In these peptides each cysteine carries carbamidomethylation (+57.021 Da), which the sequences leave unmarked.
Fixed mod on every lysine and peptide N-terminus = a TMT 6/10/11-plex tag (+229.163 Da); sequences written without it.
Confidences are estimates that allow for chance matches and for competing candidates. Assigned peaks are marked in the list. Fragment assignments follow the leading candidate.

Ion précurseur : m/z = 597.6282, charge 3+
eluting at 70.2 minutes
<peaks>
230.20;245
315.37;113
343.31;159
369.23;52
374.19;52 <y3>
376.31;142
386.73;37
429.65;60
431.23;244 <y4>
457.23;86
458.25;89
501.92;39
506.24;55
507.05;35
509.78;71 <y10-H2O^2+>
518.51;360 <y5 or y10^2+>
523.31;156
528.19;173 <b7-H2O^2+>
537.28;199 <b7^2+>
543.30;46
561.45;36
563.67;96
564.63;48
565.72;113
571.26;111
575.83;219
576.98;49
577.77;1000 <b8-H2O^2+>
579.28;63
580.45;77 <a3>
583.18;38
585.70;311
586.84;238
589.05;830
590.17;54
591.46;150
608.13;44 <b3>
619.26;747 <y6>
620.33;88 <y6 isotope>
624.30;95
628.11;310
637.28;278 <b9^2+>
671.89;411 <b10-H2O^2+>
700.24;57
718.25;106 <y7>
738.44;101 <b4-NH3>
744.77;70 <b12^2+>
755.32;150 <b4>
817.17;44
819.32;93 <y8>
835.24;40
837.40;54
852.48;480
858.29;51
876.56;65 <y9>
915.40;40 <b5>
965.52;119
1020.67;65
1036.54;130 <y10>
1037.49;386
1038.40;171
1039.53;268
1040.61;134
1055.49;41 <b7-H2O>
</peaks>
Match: YQSFCGTVTSGAQR
P(correct): 0.99
Not ruled out: none
Modifications: only the fixed ones
Elemental formula: C73[13C]4H120N21[15N]O25S
Monoisotopic mass: 1789.8620 Da
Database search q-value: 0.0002
Neutral mass: 1789.863 Da
Order not shown by the fragments: Y1-S3, Q13-R14

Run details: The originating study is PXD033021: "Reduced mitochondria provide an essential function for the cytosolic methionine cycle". Sample from Paratrimastix pyriformis. Sample conditions: material: cells; tmt channels: differential centrifugation subcellular fractions (LOPIT). The protein sample was treated with trypsin for digestion. Instrument and fragmentation method: Orbitrap Fusion, CID. Expect fragment mass errors of up to 0.5 m/z.